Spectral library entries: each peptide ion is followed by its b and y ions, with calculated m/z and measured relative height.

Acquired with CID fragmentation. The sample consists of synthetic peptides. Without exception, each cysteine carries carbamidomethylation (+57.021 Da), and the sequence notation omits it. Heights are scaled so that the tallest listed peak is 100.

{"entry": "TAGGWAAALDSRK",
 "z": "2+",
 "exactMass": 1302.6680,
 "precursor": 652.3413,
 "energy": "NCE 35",
 "ions": [[230.1135, 1, "b3+"], [287.1350, 4, "b4+"], [303.2139, 3, "y2+"], [345.2007, 1, "y6++"], [380.7192, 3, "y7++"], [390.2459, 59, "y3+"], [416.2378, 5, "y8++"], [473.2143, 15, "b5+"], [505.2729, 36, "y4+"], [509.2774, 16, "y9++"], [537.7881, 19, "y10++"], [544.2514, 20, "b6+"], [566.2989, 100, "y11++"], [579.2885, 8, "b12++"], [601.8174, 12, "y12++"], [615.2885, 13, "b7+"], [618.3569, 38, "y5+"], [686.3256, 10, "b8+"], [689.3940, 73, "y6+"], [760.4312, 92, "y7+"], [799.4097, 6, "b9+"], [831.4683, 95, "y8+"], [914.4366, 25, "b10+"], [1001.4687, 2, "b11+"], [1017.5476, 13, "y9+"], [1074.5691, 3, "y10+"], [1131.5906, 14, "y11+"], [1157.5698, 12, "b12+"], [1202.6277, 1, "y12+"]]}

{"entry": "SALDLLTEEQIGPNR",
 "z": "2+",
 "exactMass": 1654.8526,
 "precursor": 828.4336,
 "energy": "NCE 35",
 "ions": [[272.1605, 1, "b3+"], [289.1619, 1, "y2+"], [386.2146, 32, "y3+"], [387.1874, 7, "b4+"], [407.2143, 1, "y7++"], [443.2361, 100, "y4+"], [471.7356, 1, "y8++"], [500.2715, 7, "b5+"], [522.2595, 1, "y9++"], [556.3202, 31, "y5+"], [578.8015, 1, "y10++"], [613.3555, 13, "b6+"], [684.3787, 18, "y6+"], [692.8570, 1, "y12++"], [714.4033, 8, "b7+"], [749.3990, 2, "y13++"], [784.9175, 1, "y14++"], [813.4213, 24, "y7+"], [843.4458, 7, "b8+"], [942.4639, 20, "y8+"], [972.4884, 11, "b9+"], [1043.5116, 40, "y9+"], [1100.5470, 25, "b10+"], [1156.5957, 14, "y10+"], [1213.6311, 83, "b11+"], [1269.6797, 5, "y11+"], [1270.6525, 38, "b12+"], [1367.7053, 1, "b13+"], [1384.7067, 1, "y12+"], [1481.7482, 3, "b14+"]]}

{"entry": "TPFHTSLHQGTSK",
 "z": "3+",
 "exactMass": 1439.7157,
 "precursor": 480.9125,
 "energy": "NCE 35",
 "ions": [[147.1128, 4, "y1+"], [168.0999, 1, "y3++"], [199.1077, 14, "b2+"], [234.1448, 3, "y2+"], [242.1212, 1, "b4++"], [260.6399, 2, "y5++"], [329.1694, 29, "y6++"], [335.1925, 4, "y3+"], [336.1610, 3, "b6++"], [346.1761, 8, "b3+"], [385.7114, 10, "y7++"], [392.2140, 18, "y4+"], [429.2274, 13, "y8++"], [461.2325, 30, "b8++"], [479.7513, 1, "y9++"], [483.2350, 1, "b4+"], [520.2725, 24, "y5+"], [525.2618, 18, "b9++"], [548.2807, 67, "y10++"], [553.7725, 4, "b10++"], [584.2827, 4, "b5+"], [604.2964, 12, "b11++"], [621.8149, 100, "y11++"], [647.8124, 14, "b12++"], [657.3315, 29, "y6+"], [670.3413, 26, "y12++"], [671.3148, 7, "b6+"], [770.4155, 3, "y7+"], [784.3988, 7, "b7+"], [857.4476, 5, "y8+"], [921.4577, 2, "b8+"], [958.4952, 6, "y9+"], [1095.5542, 1, "y10+"], [1106.5377, 1, "b10+"]]}

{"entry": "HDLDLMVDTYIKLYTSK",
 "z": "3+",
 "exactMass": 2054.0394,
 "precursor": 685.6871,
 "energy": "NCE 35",
 "ions": [[234.1448, 7, "y2+"], [241.1057, 1, "b4++"], [253.0931, 21, "b2+"], [306.1736, 1, "y5++"], [335.1925, 10, "y3+"], [363.1680, 2, "b6++"], [366.1772, 3, "b3+"], [370.2211, 5, "y6++"], [412.7022, 10, "b7++"], [426.7631, 9, "y7++"], [470.2157, 1, "b8++"], [481.2041, 19, "b4+"], [498.2558, 21, "y4+"], [508.2948, 10, "y8++"], [520.7395, 11, "b9++"], [558.8186, 61, "y9++"], [594.2882, 34, "b5+"], [602.2712, 3, "b10++"], [611.3399, 44, "y5+"], [616.3321, 17, "y10++"], [658.8132, 8, "b11++"], [665.8663, 21, "y11++"], [725.3287, 62, "b6+"], [731.3865, 13, "y12++"], [739.4349, 51, "y6+"], [779.4027, 14, "b13++"], [787.9286, 33, "y13++"], [824.3971, 26, "b7+"], [845.4420, 29, "y14++"], [852.5189, 53, "y7+"], [860.9344, 10, "b14++"], [901.9841, 100, "y15++"], [911.4582, 8, "b15++"], [939.4241, 46, "b8+"], [954.9742, 11, "b16++"], [959.4976, 88, "y16++"], [1015.5823, 20, "y8+"], [1040.4717, 15, "b9+"], [1116.6299, 14, "y9+"], [1203.5350, 13, "b10+"], [1231.6569, 21, "y10+"], [1316.6191, 18, "b11+"], [1330.7253, 7, "y11+"], [1444.7141, 1, "b12+"], [1461.7657, 2, "y12+"], [1574.8499, 1, "y13+"]]}

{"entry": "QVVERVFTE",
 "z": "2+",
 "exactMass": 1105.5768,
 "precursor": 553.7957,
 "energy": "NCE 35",
 "ions": [[228.1343, 16, "b2+"], [249.1081, 100, "y2+"], [326.1767, 1, "y5++"], [327.2027, 7, "b3+"], [356.2110, 1, "b6++"], [396.1765, 30, "y3+"], [429.7452, 5, "b7++"], [440.2322, 23, "y7++"], [456.2453, 6, "b4+"], [480.2691, 24, "b8++"], [489.7664, 2, "y8++"], [495.2449, 9, "y4+"], [612.3464, 4, "b5+"], [651.3461, 29, "y5+"], [711.4148, 19, "b6+"], [780.3887, 39, "y6+"], [858.4832, 38, "b7+"], [879.4570, 76, "y7+"], [959.5309, 10, "b8+"], [978.5255, 2, "y8+"]]}

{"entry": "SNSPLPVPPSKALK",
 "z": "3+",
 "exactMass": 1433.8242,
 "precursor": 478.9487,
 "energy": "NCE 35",
 "ions": [[147.1128, 1, "y1+"], [166.1206, 1, "y3++"], [202.0822, 38, "b2+"], [230.1681, 1, "y4++"], [260.1969, 1, "y2+"], [289.1143, 14, "b3+"], [322.2105, 1, "y6++"], [331.2340, 1, "y3+"], [370.7369, 59, "y7++"], [386.1670, 3, "b4+"], [420.2711, 2, "y8++"], [468.7975, 37, "y9++"], [499.2511, 2, "b5+"], [525.3395, 7, "y10++"], [546.3610, 1, "y5+"], [573.8659, 79, "y11++"], [596.3038, 4, "b6+"], [617.3819, 100, "y12++"], [643.4138, 9, "y6+"], [674.4034, 5, "y13++"], [695.3723, 3, "b7+"], [740.4665, 13, "y7+"], [792.4250, 1, "b8+"], [839.5349, 1, "y8+"], [936.5877, 1, "y9+"], [1175.6418, 1, "b12+"]]}

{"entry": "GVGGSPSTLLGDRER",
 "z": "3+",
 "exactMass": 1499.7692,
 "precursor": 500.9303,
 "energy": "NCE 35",
 "ions": [[157.0972, 5, "b2+"], [175.1190, 1, "y1+"], [214.1186, 1, "b3+"], [271.1401, 1, "b4+"], [288.1484, 1, "y4++"], [304.1616, 1, "y2+"], [358.1721, 2, "b5+"], [373.2012, 1, "y6++"], [429.7432, 1, "y7++"], [455.2249, 2, "b6+"], [460.2627, 1, "y3+"], [480.2671, 7, "y8++"], [523.7831, 2, "y9++"], [542.2569, 1, "b7+"], [572.3094, 13, "y10++"], [575.2896, 1, "y4+"], [599.3148, 1, "b13++"], [615.8255, 4, "y11++"], [632.3110, 1, "y5+"], [643.3046, 1, "b8+"], [644.3362, 7, "y12++"], [663.8361, 25, "b14++"], [672.8469, 100, "y13++"], [722.3812, 1, "y14++"], [745.3951, 1, "y6+"], [756.3887, 1, "b9+"], [858.4792, 1, "y7+"], [869.4727, 1, "b10+"], [926.4942, 1, "b11+"], [959.5269, 1, "y8+"], [1041.5211, 1, "b12+"], [1046.5588, 1, "y9+"]]}

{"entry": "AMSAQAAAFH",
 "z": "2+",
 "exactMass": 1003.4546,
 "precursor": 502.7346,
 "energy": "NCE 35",
 "ions": [[156.0768, 4, "y1+"], [203.0849, 18, "b2+"], [290.1169, 8, "b3+"], [303.1452, 10, "y2+"], [322.6612, 6, "y6++"], [358.1797, 3, "y7++"], [361.1540, 5, "b4+"], [374.1823, 46, "y3+"], [401.6957, 24, "y8++"], [445.2194, 29, "y4+"], [467.2160, 8, "y9++"], [489.2126, 13, "b5+"], [516.2565, 34, "y5+"], [560.2497, 17, "b6+"], [631.2868, 30, "b7+"], [644.3151, 32, "y6+"], [702.3239, 7, "b8+"], [715.3522, 18, "y7+"], [802.3842, 100, "y8+"], [849.3923, 5, "b9+"], [933.4247, 1, "y9+"]]}